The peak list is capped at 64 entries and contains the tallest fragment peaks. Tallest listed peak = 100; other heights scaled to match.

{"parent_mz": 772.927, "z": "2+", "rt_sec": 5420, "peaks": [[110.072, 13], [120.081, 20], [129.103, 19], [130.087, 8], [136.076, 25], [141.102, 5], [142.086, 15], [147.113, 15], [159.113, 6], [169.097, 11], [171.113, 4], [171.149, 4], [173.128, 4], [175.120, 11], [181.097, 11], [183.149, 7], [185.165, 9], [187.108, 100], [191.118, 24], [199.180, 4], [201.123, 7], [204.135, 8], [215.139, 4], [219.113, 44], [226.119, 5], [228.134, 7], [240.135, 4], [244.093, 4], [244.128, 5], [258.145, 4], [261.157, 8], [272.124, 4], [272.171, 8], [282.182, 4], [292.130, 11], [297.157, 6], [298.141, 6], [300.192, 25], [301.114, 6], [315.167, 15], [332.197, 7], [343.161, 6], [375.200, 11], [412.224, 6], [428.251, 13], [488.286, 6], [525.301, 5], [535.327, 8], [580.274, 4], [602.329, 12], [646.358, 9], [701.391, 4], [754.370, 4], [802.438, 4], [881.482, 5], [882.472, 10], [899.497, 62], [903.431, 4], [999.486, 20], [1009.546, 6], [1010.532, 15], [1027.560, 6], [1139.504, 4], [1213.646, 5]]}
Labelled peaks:
  120.08 immonium F
  129.10 y1-H2O
  130.09 y1-NH3
  147.11 y1
  191.12 a2
  219.11 b2
  244.13 y2-NH3
  261.16 y2
  297.16 int TVN-H2O
  315.17 int TVN
  332.20 b3
  375.20 y3
  428.25 int LK(+58.01)Q
  488.29 y4
  525.30 int LK(+58.01)QP
  602.33 y5
  646.36 b5
  701.39 y6
  802.44 y7
  881.48 y8-H2O
  882.47 y8-NH3
  899.50 y8
  1009.55 y9-H2O
  1010.53 y9-NH3
  1027.56 y9
  1213.65 y10
Proposed peptide: AFLK(+58.01)QPTVNLNNK
Confidence: 0.75

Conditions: The study covers Caenorhabditis elegans and Homo sapiens. The proteins were cleaved with trypsin. Instrument: Q Exactive HF (fragmentation by HCD).